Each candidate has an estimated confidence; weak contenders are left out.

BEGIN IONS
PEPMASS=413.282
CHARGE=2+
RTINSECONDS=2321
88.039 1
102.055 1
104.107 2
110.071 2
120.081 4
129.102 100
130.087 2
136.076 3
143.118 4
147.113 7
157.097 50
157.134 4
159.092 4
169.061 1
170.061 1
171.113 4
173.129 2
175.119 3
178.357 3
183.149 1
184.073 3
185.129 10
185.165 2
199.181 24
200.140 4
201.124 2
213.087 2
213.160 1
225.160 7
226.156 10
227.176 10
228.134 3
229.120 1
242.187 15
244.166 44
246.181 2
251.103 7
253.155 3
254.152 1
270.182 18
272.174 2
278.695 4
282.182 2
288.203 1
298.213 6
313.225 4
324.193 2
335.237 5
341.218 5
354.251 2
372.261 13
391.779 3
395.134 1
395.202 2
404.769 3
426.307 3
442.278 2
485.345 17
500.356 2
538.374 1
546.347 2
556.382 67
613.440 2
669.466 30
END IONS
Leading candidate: LINIKPK (confidence 95%)
Elemental formula: C39H72N10O9
Monoisotopic mass: 824.5484 Da
Matched intensity: 44%
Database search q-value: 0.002
Protein: F10B6.20 (Q9LQV1)
Taxon: Arabidopsis thaliana
Observed mass: 824.549 Da
Order not fixed by the main ion series: none
Assignments: 129.102 (y1-H2O), 130.087 (y1-NH3), 147.113 (y1), 199.181 (a2), 226.156 (y2-H2O), 227.176 (b2), 244.166 (y2), 313.225 (a3), 324.193 (b3-NH3), 341.218 (b3), 354.251 (y3-H2O), 372.261 (y3), 404.769 (precursor-NH3++), 485.345 (y4)

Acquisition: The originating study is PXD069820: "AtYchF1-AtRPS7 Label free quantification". Organism of origin: Arabidopsis thaliana. Label-free proteomics of Arabidopsis seedlings overexpressing AtYchF1 or AtRPS7 in their respective knockdown mutant backgrounds. Lines expressing interaction-deficient mutant forms are included to assess the functional significance of the YchF1–RPS7 interaction, with Columbia wild type as a control. Recorded for this sample: material: whole seedlings; time: 11 days old. Protease: trypsin. Mass spectrometer Orbitrap Fusion Lumos, fragmentation HCD.